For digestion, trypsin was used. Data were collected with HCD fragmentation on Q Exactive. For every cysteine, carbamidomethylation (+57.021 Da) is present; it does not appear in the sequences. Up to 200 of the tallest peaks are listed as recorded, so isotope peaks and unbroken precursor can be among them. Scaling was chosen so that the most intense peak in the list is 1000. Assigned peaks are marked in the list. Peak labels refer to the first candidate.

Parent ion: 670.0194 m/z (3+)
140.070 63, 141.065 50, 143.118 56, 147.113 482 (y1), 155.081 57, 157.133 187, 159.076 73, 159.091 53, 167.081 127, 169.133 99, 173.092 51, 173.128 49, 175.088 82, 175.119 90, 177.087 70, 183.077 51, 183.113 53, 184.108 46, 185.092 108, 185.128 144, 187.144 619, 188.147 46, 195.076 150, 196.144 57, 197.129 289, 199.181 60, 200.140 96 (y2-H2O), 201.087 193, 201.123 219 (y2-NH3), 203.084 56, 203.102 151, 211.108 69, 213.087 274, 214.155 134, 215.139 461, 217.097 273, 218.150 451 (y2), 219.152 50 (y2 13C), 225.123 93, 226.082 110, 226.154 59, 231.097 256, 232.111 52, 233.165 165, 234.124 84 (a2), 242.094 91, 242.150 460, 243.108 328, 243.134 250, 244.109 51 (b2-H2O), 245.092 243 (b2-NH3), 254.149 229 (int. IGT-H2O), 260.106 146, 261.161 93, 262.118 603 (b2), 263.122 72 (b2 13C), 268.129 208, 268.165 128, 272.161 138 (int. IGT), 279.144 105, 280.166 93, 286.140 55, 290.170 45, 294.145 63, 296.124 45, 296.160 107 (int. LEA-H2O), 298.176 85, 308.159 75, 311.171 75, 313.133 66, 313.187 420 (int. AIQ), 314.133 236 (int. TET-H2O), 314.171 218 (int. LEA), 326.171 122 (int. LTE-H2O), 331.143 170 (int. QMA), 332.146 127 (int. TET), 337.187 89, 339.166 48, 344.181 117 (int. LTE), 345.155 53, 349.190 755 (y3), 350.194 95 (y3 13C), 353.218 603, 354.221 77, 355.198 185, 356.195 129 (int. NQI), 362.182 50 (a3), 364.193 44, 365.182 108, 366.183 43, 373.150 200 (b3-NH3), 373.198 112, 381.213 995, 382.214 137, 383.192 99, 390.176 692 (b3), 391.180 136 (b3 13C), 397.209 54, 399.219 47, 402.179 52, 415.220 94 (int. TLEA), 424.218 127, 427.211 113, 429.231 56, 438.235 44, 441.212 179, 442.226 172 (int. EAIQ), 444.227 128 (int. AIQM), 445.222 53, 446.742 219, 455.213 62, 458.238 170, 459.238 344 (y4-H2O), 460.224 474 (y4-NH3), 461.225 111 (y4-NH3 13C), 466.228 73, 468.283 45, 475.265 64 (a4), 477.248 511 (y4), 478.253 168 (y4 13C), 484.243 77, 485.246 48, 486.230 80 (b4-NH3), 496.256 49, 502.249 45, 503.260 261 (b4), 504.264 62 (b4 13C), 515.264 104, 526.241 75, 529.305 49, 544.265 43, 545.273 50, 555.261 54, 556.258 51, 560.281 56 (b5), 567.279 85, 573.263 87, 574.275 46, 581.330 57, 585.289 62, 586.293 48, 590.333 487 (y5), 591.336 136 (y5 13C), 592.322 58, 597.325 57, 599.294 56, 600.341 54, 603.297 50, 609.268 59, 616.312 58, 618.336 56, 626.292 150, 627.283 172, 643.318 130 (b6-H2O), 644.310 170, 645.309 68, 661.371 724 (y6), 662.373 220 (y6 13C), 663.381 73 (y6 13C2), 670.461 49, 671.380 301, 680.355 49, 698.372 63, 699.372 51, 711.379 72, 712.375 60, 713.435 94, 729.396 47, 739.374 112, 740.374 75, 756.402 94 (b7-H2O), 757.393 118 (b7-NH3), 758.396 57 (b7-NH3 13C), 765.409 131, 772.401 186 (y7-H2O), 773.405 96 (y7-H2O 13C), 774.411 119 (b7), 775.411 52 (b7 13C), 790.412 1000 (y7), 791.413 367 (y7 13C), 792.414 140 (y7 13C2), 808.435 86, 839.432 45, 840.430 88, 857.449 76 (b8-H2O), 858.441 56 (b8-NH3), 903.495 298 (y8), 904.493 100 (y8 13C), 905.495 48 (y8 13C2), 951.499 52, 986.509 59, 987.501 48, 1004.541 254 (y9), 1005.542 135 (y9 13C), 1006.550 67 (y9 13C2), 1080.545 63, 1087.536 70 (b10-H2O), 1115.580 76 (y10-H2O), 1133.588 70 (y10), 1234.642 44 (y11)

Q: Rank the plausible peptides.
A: FNQIGTLTETLEAIQMAK (confidence 0.99)